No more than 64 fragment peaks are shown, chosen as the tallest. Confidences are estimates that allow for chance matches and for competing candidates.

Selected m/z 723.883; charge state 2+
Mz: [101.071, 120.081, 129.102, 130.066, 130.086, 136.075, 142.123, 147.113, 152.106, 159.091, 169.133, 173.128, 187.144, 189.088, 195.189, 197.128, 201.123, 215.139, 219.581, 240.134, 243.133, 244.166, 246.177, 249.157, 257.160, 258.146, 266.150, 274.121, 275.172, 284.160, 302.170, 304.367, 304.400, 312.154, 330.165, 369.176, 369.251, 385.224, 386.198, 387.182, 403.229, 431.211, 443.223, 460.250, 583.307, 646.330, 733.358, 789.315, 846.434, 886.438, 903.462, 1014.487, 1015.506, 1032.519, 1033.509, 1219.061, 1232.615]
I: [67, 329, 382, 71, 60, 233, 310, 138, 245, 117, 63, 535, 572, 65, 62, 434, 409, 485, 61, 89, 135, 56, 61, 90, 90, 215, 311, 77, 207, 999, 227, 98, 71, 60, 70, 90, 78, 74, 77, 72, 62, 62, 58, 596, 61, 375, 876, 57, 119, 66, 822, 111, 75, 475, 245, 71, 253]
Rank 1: LTSLEGISWGQQK - near certain, 99%
Chemical formula: C64H103N17O21
Share of listed intensity explained: 76%
Backbone bonds with an ion: 11 of 12
Protein match: Uncharacterized protein (PCOR1329_LOCUS56822, A0ABN9VFL5)
Protein positions: 572-584
Precursor neutral mass: 1445.751 Da
Marked peaks: b3-H2O = 284.160 | y6 = 733.358 | y8 = 903.462 | y4 = 460.250 | a2 = 187.144 | SL-CO internal = 173.128 | b2 = 215.139 | y9 = 1032.519 | b2-H2O = 197.128 | SL internal = 201.123 | y1-H2O = 129.102 | y5 = 646.330 | y11 = 1232.615 | b3 = 302.170 | y2-NH3 = 258.146 | y2 = 275.172 | y1 = 147.113 | LE internal = 243.133 | y7 = 846.434 | imm. W = 159.091 | y9-H2O = 1014.487 | y2-H2O = 257.160 | y3-NH3 = 386.198 | SLE internal = 330.165 | imm. Q = 101.071 | y8-NH3 = 886.438 | TS internal = 189.088 | TSLE internal = 431.211 | y3 = 403.229 | b6-H2O = 583.307 | SLE-H2O internal = 312.154 | y1-NH3 = 130.086 | y4-NH3 = 443.223

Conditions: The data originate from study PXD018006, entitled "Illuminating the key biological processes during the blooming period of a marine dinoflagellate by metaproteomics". Species: Prorocentrum donghaiense. The sample: material: cells (field phytoplankton); setting: coastal sea, dinoflagellate bloom area; extract: tryptic peptides, high-pH reversed-phase fraction. The proteins had been digested by trypsin. Acquired on Q Exactive HF with HCD.